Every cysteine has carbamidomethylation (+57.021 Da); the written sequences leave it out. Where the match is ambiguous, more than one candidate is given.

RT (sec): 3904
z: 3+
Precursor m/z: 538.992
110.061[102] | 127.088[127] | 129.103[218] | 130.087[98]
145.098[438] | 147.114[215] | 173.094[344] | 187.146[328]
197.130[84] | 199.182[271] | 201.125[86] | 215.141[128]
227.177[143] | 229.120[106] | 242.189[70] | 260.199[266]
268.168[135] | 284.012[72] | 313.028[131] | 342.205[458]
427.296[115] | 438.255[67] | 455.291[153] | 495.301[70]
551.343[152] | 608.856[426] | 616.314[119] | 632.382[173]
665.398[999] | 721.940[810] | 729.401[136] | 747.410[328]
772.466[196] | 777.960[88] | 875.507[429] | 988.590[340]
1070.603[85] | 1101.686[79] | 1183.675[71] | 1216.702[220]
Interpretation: ATILDIIKDSWVLK
Match confidence: 99%
Mods: none
Monoisotopic mass: 1613.9392 Da
Intensity explained: 89%
Backbone bonds with an ion: 11 of 13
Protein's organism: Homo sapiens
Observed mass: 1613.954 Da
Fragment matches:
129.103 → y1-H2O
130.087 → y1-NH3
145.098 → a2
147.114 → y1
173.094 → b2
187.146 → internal-TI-CO
197.130 → internal-TI-H2O
199.182 → internal-IL-CO
201.125 → internal-LD-CO
215.141 → internal-TI
227.177 → internal-IL
229.120 → internal-LD
242.189 → y2-H2O
260.199 → y2
268.168 → b3-H2O
342.205 → internal-ILD
438.255 → y7(2+)
455.291 → internal-ILDI
551.343 → y9(2+)
608.856 → y10(2+)
632.382 → y5
665.398 → y11(2+)
721.940 → y12(2+)
729.401 → y6-H2O
747.410 → y6
772.466 → y13(2+)
875.507 → y7
988.590 → y8
1101.686 → y9
1216.702 → y10

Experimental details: The sample was prepared from Homo sapiens. The protease used was trypsin. Ions fragmented via HCD.